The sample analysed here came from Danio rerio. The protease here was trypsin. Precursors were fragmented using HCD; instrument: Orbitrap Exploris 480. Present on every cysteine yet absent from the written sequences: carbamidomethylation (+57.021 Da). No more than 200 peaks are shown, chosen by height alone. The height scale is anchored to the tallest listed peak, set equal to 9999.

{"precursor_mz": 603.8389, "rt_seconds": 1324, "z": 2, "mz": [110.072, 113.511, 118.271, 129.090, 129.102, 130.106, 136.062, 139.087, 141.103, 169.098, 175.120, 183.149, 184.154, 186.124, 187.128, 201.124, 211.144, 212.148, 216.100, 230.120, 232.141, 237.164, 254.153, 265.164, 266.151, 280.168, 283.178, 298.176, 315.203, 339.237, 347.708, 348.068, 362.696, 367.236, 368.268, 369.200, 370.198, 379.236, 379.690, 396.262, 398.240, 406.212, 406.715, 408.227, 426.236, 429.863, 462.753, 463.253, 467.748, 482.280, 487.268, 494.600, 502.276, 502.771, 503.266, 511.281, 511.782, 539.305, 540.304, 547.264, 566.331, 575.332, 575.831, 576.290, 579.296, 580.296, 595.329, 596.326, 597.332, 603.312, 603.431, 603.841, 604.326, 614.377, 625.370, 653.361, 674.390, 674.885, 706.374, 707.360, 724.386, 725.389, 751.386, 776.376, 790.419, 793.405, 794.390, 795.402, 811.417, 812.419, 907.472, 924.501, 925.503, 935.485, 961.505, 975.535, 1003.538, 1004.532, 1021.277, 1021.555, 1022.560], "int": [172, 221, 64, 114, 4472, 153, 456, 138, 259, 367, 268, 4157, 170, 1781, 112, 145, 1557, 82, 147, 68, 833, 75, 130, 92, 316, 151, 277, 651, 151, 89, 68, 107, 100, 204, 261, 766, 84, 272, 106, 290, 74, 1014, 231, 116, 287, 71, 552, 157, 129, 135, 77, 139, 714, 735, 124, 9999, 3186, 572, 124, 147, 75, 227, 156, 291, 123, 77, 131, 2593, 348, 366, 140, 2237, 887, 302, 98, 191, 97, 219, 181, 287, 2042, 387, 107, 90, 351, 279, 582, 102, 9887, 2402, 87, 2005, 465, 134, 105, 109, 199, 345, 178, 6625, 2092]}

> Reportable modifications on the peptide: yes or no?
Modifications to report: none.

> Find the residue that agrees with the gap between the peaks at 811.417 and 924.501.
The residue matching the gap of 113.084 is leucine or isoleucine (L/I), residue mass 113.084.

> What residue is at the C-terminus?
R = arginine.

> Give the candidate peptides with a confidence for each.
GKPISQGGIHGR
Est. probability: 99%
Other contenders: n/a

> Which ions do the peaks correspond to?
175.120: y1 | 232.141: y2 | 369.200: y3 | 482.280: y4 | 539.305: y5 | 596.326: y6 | 724.386: y7 | 362.696: y7^2+ | 811.417: y8 | 406.212: y8^2+ | 924.501: y9 | 462.753: y9^2+ | 1021.555: y10 | 511.281: y10^2+ | 575.332: y11^2+ | 186.124: b2 | 283.178: b3 | 396.262: b4 | 975.535: b10 | 579.296: y6-17 | 707.360: y7-17 | 793.405: y8-18 | 794.390: y8-17 | 907.472: y9-17 | 1003.538: y10-18 | 1004.532: y10-17 | 502.276: y10-18^2+ | 502.771: y10-17^2+ | 169.098: b2-17 | 265.164: b3-18 | 266.151: b3-17 | 379.236: b4-17 | 368.268: a4 | 595.329: prec-17^2+ | 603.841: prec^2+ | 183.149: internal PI-28 | 201.124: internal IS | 211.144: internal PI | 216.100: internal SQ | 280.168: internal PIS-18 | 298.176: internal PIS | 339.237: internal KPI | 426.236: internal PISQ | 110.072: Imm-H | 184.154: internal PI-28 isotope | 187.128: b2 isotope | 212.148: internal PI isotope | 406.715: y8^2+ isotope | 463.253: y9^2+ isotope | 511.782: y10^2+ isotope | 540.304: y5 isotope | 575.831: y11^2+ isotope | 580.296: y6-17 isotope | 597.332: y6 isotope | 725.389: y7 isotope | 812.419: y8 isotope | 925.503: y9 isotope | 1022.560: y10 isotope

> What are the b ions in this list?
b2, b3, b4 and b10.

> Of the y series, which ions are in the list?
y1, y2, y3, y4, y5, y6, y7, y8, y9, y10 and y11.